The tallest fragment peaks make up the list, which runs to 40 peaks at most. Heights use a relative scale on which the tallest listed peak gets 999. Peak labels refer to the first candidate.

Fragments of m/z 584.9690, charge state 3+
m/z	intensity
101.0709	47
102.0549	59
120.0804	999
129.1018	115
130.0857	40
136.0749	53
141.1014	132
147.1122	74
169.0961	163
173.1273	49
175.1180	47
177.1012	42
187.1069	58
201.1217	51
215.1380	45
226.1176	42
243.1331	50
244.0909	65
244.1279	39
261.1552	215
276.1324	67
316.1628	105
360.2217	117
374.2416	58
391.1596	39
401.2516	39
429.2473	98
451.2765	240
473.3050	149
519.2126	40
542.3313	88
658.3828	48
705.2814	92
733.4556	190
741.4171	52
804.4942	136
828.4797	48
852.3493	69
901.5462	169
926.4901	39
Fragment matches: 101.0709: immonium Q, 102.0549: immonium E, 120.0804: immonium F, 129.1018: y1-18, 130.0857: y1-17, 141.1014: PA-28 internal, 147.1122: y1, 169.0961: PA internal, 244.0909: QD internal, 244.1279: y2-17, 261.1552: y2, 276.1324: b2, 316.1628: FPA internal, 360.2217: y3, 374.2416: FIL internal, 391.1596: b3, 429.2473: PAFI internal, 451.2765: y8(2+), 473.3050: y4, 519.2126: b4, 542.3313: PAFIL internal, 705.2814: b6, 733.4556: y6, 804.4942: y7, 852.3493: b7, 901.5462: y8
Rank 1: FQDQEGFPAFILVNK
Assignment confidence: 0.99
PTMs: none
Molecular formula: C83H121N19O23
Calculated monoisotopic mass: 1751.8883 Da
Share of listed intensity explained: 84%
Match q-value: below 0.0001
Observed mass: 1751.885 Da
Residues the ladder does not order: F1-Q2, E5-G6, F10-I11

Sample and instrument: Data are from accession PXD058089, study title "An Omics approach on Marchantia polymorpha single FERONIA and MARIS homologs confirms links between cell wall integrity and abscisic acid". In terms of species, the sample is from Marchantia polymorpha. The sample: run type: fraction series; material: thallus with rhizoids; pooled conditions: Tak-1, Tak-2, Mpfer-1, Mpmri-1; extract: strong cation exchange fractionation; fraction: SCX fraction 8. Protease for the digest: trypsin. Instrument: Q Exactive Plus, HCD.